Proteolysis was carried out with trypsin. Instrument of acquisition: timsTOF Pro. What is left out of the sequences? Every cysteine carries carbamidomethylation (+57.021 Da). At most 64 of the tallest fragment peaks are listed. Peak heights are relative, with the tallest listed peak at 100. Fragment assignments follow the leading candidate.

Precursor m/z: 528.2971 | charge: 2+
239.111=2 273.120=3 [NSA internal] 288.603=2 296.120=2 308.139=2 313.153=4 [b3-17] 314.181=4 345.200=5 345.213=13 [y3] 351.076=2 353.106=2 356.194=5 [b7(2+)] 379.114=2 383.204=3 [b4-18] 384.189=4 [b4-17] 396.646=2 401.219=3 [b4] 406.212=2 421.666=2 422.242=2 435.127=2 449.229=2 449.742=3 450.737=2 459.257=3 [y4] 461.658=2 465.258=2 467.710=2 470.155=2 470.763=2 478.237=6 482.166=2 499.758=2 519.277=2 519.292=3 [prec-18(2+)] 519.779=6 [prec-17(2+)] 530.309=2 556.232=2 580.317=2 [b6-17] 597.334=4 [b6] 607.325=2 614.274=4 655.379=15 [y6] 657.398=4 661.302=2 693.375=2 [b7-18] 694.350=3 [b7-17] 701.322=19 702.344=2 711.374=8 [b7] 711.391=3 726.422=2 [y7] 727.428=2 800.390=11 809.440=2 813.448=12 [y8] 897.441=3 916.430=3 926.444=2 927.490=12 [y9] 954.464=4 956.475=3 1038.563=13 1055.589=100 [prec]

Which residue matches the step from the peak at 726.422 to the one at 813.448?
The difference is 87.026, which corresponds to serine (S), residue mass 87.032.

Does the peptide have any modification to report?
No reportable modification.

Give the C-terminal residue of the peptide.
Residue: lysine (K).

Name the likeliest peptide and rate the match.
#1 KNSAPVNPTK (almost certain, 99%)
Probable co-eluting peptide: VGPVSNTDHK, charge 2, m/z 527.27; its peaks: y6 701.322, y7 800.390, y8 897.441, y9 954.464